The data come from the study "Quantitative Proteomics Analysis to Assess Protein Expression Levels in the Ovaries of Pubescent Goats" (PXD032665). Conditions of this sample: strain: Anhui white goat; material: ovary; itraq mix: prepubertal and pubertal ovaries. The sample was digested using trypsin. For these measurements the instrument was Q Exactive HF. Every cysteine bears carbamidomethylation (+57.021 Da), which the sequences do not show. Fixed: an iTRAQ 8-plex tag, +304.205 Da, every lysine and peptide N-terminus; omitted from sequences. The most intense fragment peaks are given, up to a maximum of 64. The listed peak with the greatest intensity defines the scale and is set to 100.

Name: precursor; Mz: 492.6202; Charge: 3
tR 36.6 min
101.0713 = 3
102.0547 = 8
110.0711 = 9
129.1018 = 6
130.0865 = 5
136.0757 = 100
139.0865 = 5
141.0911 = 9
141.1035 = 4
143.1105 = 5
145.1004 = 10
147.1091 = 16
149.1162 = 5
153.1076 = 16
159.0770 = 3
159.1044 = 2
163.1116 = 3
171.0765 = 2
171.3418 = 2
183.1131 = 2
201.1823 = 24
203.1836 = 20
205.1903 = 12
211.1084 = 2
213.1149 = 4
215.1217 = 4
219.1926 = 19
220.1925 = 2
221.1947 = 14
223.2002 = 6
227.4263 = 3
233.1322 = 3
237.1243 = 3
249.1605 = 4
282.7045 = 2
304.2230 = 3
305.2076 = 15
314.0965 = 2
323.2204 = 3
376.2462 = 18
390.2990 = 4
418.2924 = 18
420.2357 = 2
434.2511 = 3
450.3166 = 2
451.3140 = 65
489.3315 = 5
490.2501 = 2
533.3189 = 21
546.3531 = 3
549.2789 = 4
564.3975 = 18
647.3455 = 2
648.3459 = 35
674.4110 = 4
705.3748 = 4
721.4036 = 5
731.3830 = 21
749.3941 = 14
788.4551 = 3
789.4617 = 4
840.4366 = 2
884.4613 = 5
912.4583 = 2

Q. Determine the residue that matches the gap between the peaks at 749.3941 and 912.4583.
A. gap=163.0642; residue=tyrosine (Y); residue mass=163.0633

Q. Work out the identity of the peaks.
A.
m/z 451.3140: y1 +K
m/z 564.3975: y2 +I
m/z 282.7045: y2^2
m/z 418.2924: b1 +L
m/z 533.3189: b2 +D
m/z 648.3459: b3 +D
m/z 749.3941: b4 +T
m/z 912.4583: b5 +Y
m/z 731.3830: b4-H2O
m/z 390.2990: a1
m/z 884.4613: a5
m/z 136.0757: Y immonium
m/z 305.2076: cleaved tag

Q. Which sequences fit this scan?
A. LDDTYIK (prob. 98%)